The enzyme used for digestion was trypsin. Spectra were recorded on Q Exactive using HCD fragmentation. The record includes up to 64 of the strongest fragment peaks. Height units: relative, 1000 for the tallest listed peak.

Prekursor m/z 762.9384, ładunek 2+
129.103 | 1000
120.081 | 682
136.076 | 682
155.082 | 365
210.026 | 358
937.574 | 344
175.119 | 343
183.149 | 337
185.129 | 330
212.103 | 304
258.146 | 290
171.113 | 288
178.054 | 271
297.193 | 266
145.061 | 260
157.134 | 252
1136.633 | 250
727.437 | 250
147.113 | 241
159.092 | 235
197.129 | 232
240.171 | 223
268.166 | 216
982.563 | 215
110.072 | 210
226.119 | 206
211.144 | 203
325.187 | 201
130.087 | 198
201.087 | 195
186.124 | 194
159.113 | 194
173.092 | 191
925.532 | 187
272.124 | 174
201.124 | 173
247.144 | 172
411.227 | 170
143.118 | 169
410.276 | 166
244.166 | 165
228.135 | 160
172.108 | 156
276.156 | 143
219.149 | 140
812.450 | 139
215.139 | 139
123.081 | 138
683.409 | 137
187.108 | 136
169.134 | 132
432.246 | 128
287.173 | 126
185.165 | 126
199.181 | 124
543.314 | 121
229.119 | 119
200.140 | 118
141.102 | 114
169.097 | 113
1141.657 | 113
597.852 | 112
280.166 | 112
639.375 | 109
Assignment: TGKPLSVELGPGILGS [90%]
Chemical formula: C68H117N17O22; Mass error: +4.2 ppm; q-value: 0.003; Order not shown by the fragments: T1-K3, L5-V7, P11-G12, L14-S16
Ions assigned:
129.103 | 1000 [?]
120.081 | 682 [?]
136.076 | 682 [?]
155.082 | 365 [?]
210.026 | 358 [?]
937.574 | 344 [?]
175.119 | 343 [?]
183.149 | 337 [?]
185.129 | 330 [?]
212.103 | 304 [?]
258.146 | 290 [y_3-18]
171.113 | 288 [?]
178.054 | 271 [?]
297.193 | 266 [?]
145.061 | 260 [y_2-18]
157.134 | 252 [?]
1136.633 | 250 [b_12]
727.437 | 250 [?]
147.113 | 241 [?]
159.092 | 235 [?]
197.129 | 232 [?]
240.171 | 223 [?]
268.166 | 216 [?]
982.563 | 215 [b_10]
110.072 | 210 [?]
226.119 | 206 [?]
211.144 | 203 [?]
325.187 | 201 [?]
130.087 | 198 [?]
201.087 | 195 [?]
186.124 | 194 [?]
159.113 | 194 [?]
173.092 | 191 [?]
925.532 | 187 [b_9]
272.124 | 174 [?]
201.124 | 173 [?]
247.144 | 172 [?]
411.227 | 170 [?]
143.118 | 169 [?]
410.276 | 166 [?]
244.166 | 165 [?]
228.135 | 160 [?]
172.108 | 156 [?]
276.156 | 143 [y_3]
219.149 | 140 [?]
812.450 | 139 [b_8]
215.139 | 139 [?]
123.081 | 138 [?]
683.409 | 137 [b_7]
187.108 | 136 [?]
169.134 | 132 [?]
432.246 | 128 [?]
287.173 | 126 [b_3]
185.165 | 126 [?]
199.181 | 124 [?]
543.314 | 121 [y_6]
229.119 | 119 [?]
200.140 | 118 [?]
141.102 | 114 [?]
169.097 | 113 [?]
1141.657 | 113 [y_12]
597.852 | 112 [?]
280.166 | 112 [?]
639.375 | 109 [?]